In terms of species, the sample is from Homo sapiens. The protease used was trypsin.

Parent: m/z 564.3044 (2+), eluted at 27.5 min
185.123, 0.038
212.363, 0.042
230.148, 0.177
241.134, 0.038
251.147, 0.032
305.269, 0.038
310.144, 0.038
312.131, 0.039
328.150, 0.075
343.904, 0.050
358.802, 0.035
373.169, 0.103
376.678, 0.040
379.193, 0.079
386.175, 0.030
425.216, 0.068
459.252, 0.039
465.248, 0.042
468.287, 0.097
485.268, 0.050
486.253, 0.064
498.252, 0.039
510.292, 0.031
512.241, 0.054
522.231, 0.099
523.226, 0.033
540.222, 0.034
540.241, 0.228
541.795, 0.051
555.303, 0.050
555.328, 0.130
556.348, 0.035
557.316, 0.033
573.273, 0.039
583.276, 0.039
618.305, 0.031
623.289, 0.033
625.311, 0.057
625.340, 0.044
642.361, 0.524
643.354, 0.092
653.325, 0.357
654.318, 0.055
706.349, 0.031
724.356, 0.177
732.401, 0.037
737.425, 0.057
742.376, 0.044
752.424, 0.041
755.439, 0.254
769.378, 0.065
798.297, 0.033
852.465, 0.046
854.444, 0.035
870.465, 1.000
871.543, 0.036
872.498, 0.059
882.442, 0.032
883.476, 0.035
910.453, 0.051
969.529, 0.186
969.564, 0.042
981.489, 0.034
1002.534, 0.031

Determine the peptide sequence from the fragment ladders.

The 2+ precursor ion, m/z 564.3044, has neutral mass 1126.594 Da.

y series, read from the C-terminus, starting from water plus a proton (19.018):
y? 468.287: +449.269 = a stretch of undetermined residues
y? 555.328: +87.041 = S
y? 642.361: +87.033 = S
y? 755.439: +113.078 = L/I
y? 870.465: +115.026 = D
y? 969.529: +99.064 = V
Final y -> MH+: 158.07 = T with the terminal +57.02

For the b series, read from the N-terminus and start from a proton (1.007):
b? 373.169: +372.162 = possibly W + W
b? 486.253: +113.084 = L/I
b? 573.273: +87.020 = S
b? 910.453: +337.180 = a stretch of undetermined residues
b? 981.489: +71.036 = A
Difference between MH+ less water and the last b ion: 128.10 = K

Between the cleavages of b 910.453 and y 468.287, by the precursor mass: 250.13 = possibly H + L/I

What the steps support is (+57.02)-TVDLSS<250.13>AK; they leave the rest open. Any L could be I.

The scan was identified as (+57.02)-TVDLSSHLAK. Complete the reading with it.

- HL: calculated 250.143, observed 250.13
Calculated mass 1126.598 Da; observed 1126.594 Da.

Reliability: 85%
Fragment assignments:
230.148: a2
251.147: internal-HL
312.131: internal-SSH
373.169: b3
468.287: y4
485.268: y9 2+
486.253: b4
555.303: p-H2O 2+
555.328: y5
573.273: b5
625.340: y6-NH3
642.361: y6
737.425: y7-H2O
755.439: y7
852.465: y8-H2O
870.465: y8
910.453: b8
969.529: y9
981.489: b9